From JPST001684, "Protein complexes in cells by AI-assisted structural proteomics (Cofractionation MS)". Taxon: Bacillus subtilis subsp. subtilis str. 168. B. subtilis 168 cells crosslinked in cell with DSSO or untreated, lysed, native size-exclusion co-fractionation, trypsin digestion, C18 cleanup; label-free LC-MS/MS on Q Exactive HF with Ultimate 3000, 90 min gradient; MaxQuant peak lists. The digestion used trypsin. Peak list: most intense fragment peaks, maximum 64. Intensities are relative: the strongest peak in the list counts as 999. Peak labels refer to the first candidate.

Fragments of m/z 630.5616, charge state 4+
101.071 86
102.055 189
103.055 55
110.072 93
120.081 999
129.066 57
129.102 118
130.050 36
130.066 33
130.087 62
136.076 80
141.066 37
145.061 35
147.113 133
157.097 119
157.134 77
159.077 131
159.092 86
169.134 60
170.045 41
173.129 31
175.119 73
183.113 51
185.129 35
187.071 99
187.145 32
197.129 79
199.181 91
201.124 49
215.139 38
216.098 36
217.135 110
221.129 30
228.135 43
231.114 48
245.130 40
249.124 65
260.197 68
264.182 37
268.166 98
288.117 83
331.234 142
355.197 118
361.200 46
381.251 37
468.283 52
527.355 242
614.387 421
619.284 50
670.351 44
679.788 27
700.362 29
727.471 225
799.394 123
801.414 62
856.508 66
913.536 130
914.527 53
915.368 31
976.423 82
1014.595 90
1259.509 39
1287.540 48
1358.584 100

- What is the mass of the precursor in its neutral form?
  It comes to 2518.217 Da, via (m/z − 1.00728) × 4.

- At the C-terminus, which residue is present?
  Lysine, symbol K.

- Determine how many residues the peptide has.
  It has 24 residues.

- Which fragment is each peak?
  147.11 -> y(1); 260.20 -> y(2); 331.23 -> y(3); 527.36 -> y(5); 264.18 -> y(5)^2+; 614.39 -> y(6); 727.47 -> y(7); 856.51 -> y(8); 913.54 -> y(9); 1014.60 -> y(10); 157.10 -> b(2); 228.14 -> b(3); 1287.54 -> b(12); 1358.58 -> b(13); 679.79 -> b(13)^2+; 130.09 -> y(1)-NH3; 129.10 -> a(2); 129.07 -> int(GA); 141.07 -> int(TG-H2O); 145.06 -> int(SG); 157.13 -> int(AL-CO); 159.08 -> int(TG); 169.13 -> int(PV-CO); 173.13 -> int(IS-CO); 183.11 -> int(IS-H2O); 185.13 -> int(AL); 187.07 -> int(GE); 197.13 -> int(PV); 201.12 -> int(IS); 216.10 -> int(SGA); 221.13 -> int(FT-CO); 231.11 -> int(FT-H2O); 249.12 -> int(FT); 268.17 -> int(PVA); 288.12 -> int(TGE); 355.20 -> int(SPVA); 381.25 -> int(PVAL); 101.07 -> Imm-Q; 102.06 -> Imm-E; 110.07 -> Imm-H; 120.08 -> Imm-F

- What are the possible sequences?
  - VGAQNMHFEESGAFTGEISPVALK (confident)

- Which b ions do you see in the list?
  b2, b3, b12 and b13.

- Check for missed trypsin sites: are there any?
  No missed sites.